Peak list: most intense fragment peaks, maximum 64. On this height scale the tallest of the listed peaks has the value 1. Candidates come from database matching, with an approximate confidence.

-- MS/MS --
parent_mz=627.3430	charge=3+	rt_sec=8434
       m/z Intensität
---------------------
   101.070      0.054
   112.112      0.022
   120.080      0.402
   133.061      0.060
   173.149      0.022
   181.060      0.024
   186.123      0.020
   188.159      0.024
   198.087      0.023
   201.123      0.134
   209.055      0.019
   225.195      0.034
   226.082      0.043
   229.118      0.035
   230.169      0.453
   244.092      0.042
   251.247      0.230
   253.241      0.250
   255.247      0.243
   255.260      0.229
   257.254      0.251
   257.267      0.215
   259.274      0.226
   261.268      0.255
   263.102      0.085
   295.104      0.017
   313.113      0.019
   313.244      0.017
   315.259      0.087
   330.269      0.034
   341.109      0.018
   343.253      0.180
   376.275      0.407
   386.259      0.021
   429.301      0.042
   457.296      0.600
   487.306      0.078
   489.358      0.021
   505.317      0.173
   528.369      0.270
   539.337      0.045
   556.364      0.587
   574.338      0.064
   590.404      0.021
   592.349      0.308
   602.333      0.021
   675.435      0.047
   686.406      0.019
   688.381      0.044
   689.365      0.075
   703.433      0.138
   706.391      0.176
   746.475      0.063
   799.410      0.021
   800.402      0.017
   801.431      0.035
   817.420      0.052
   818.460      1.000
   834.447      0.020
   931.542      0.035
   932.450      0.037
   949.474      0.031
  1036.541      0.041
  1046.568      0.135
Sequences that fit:
1) (+229.16)-LNVFDIDQNSEK(+229.16) 99%
Modifications: a TMT 6/10/11-plex tag on the N-terminus and a TMT 6/10/11-plex tag on K12 | Molecular formula: C77[13C]8H136N18[15N]2O27 | Backbone bonds with an ion: 11 of 11 | Source protein: ZP domain-containing protein (MGAL_10B052630, A0A8B6FDI6) | Measured neutral mass: 1879.007 Da
Peak assignments: Q immonium = 101.070; F immonium = 120.080; internal DI-CO = 201.123; internal DI = 229.118; tag ion = 230.169; internal DQ = 244.092; internal FD = 263.102; a(1) = 315.259; b(1) = 343.253; y(1) = 376.275; a(2) = 429.301; b(2) = 457.296; y(2)-H2O = 487.306; y(2) = 505.317; a(3) = 528.369; b(3)-NH3 = 539.337; b(3) = 556.364; y(3)-H2O = 574.338; y(3) = 592.349; a(4) = 675.435; b(4)-NH3 = 686.406; y(4)-H2O = 688.381; y(4)-NH3 = 689.365; b(4) = 703.433; y(4) = 706.391; b(5)-NH3 = 801.431; y(5)-NH3 = 817.420; b(5) = 818.460; y(5) = 834.447; b(6) = 931.542; y(6)-NH3 = 932.450; y(6) = 949.474; b(7) = 1046.568

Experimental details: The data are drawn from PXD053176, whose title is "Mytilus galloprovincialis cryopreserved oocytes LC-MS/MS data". Sample organism: Mytilus galloprovincialis. Conditions of this sample: material: oocytes; multiplexed conditions: seawater control, DMSO 1.5 M, ethylene glycol 1.5 M, each cryoprotectant with flash freezing or monitored slow freezing; fraction: 5. Peptides were produced with trypsin as the protease. For these measurements the instrument was LTQ Orbitrap Elite.